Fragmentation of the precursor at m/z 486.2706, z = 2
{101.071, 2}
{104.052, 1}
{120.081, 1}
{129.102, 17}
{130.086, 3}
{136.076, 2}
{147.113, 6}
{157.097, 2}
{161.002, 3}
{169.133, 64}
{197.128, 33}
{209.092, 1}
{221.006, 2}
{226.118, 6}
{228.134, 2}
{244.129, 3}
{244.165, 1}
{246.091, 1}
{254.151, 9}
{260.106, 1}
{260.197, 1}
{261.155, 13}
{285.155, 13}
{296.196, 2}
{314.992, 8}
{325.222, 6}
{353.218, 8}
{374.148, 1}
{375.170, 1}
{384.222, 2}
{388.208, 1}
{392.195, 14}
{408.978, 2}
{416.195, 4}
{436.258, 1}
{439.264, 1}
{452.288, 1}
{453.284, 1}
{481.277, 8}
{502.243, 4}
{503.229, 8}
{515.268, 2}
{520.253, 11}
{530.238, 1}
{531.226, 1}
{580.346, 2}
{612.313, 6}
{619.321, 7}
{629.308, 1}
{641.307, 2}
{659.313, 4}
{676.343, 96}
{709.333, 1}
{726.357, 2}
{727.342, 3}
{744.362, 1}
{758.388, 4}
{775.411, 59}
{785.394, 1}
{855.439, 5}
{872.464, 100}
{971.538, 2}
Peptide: VPVGVQMNK
Confidence: firm, 99%
Elemental formula: C42H74N12O12S
Theoretical neutral mass: 970.5270 Da
Cleavages seen: 8 of 8
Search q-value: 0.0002
Neutral mass: 970.527 Da
Order not shown by the fragments: none
Fragment ions:
872.464,y8
676.343,y6
169.133,a2
775.411,y7
197.128,b2
129.102,y1-H2O
392.195,y3
261.155,y2
285.155,int GVQ
520.253,y4
254.151,int PVG
353.218,b4
503.229,y4-NH3
481.277,int PVGVQ
619.321,y5
147.113,y1
325.222,a4
612.313,int PVGVQM
855.439,y8-NH3
659.313,y6-NH3
416.195,int GVQM
502.243,y4-H2O
758.388,y7-NH3
244.129,y2-NH3
130.086,y1-NH3
157.097,int VG
384.222,int VGVQ
580.346,b6
228.134,int VQ
971.538,prec
101.071,Imm-Q
296.196,b3
374.148,int QMN
260.106,int QM
104.052,Imm-M
375.170,y3-NH3
452.288,b5
246.091,int MN
388.208,y7(2+)

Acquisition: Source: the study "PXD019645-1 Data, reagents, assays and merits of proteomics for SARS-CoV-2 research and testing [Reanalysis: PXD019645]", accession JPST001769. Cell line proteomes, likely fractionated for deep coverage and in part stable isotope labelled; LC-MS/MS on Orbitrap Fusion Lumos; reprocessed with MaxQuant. Cleaved with trypsin. Acquired on Orbitrap Fusion Lumos.